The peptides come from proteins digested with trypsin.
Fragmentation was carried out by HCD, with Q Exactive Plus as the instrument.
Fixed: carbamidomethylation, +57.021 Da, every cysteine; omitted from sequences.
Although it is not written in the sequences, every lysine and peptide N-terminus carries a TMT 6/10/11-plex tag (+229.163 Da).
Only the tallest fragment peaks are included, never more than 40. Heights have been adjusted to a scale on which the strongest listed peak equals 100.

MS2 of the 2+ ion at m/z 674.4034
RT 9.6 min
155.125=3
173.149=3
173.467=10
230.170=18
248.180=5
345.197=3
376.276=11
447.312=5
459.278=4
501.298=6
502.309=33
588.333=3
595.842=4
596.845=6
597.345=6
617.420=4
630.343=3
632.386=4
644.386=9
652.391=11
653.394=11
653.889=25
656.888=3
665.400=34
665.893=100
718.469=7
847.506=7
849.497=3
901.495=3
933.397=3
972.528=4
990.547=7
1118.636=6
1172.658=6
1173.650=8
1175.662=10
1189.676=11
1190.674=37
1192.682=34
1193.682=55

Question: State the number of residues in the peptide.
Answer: A total of 8 residues.

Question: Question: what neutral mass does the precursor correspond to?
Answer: Evaluating 2 × (m/z − 1.00728) gives 1346.792 Da.

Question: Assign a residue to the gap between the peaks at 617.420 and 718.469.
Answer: The separation is 101.049, consistent with threonine (T) at residue mass 101.048.

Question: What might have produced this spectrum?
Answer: DRETGLAK (near certain)

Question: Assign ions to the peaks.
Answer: 230.170 tag ion, 345.197 b1, 376.276 y1, 447.312 y2, 501.298 b2, 502.309 y7++, 617.420 y4, 630.343 b3, 665.400 prec-H2O++, 665.893 prec-NH3++, 718.469 y5, 847.506 y6, 901.495 b6, 972.528 b7